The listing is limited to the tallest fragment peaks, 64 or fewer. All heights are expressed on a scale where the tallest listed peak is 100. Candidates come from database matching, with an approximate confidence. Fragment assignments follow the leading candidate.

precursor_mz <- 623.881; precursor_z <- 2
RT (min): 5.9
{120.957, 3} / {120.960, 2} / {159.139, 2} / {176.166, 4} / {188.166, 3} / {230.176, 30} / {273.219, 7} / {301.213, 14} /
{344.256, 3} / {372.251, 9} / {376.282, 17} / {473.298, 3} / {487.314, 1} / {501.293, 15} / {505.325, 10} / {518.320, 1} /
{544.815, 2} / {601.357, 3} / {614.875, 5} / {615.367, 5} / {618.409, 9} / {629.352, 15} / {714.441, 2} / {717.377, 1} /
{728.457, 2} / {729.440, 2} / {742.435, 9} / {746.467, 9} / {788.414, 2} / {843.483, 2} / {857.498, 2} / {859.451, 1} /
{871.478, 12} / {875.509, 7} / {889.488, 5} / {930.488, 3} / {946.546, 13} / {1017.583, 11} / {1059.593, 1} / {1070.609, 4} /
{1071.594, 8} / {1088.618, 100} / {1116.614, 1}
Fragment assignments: 376.282 is y1 | 505.325 is y2 | 618.409 is y3 | 746.467 is y4 | 875.509 is y5 | 946.546 is y6 | 301.213 is b1 | 372.251 is b2 | 501.293 is b3 | 629.352 is b4 | 742.435 is b5 | 871.478 is b6 | 487.314 is y2-H2O | 728.457 is y4-H2O | 729.440 is y4-NH3 | 857.498 is y5-H2O | 273.219 is a1 | 344.256 is a2 | 473.298 is a3 | 601.357 is a4 | 714.441 is a5 | 843.483 is a6 | 614.875 is precursor-H2O++ | 615.367 is precursor-NH3++
Best match: [TMT6plex]-AAEQLEK[TMT6plex]
Estimated confidence: confident
Monoisotopic mass: 1245.7334 Da | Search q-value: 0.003 | Protein match: Transaldolase B (talB, P0A871) | Protein's organism: Escherichia coli | Precursor neutral mass: 1245.747 Da

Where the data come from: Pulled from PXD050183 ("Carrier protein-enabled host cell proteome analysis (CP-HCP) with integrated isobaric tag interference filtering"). The sample was taken from Escherichia coli. Sample conditions: strain: DH5-alpha; material: cell lysate digest; medium: LB broth. The proteins were cleaved with trypsin. Acquisition details: instrument Orbitrap Fusion, fragmentation HCD.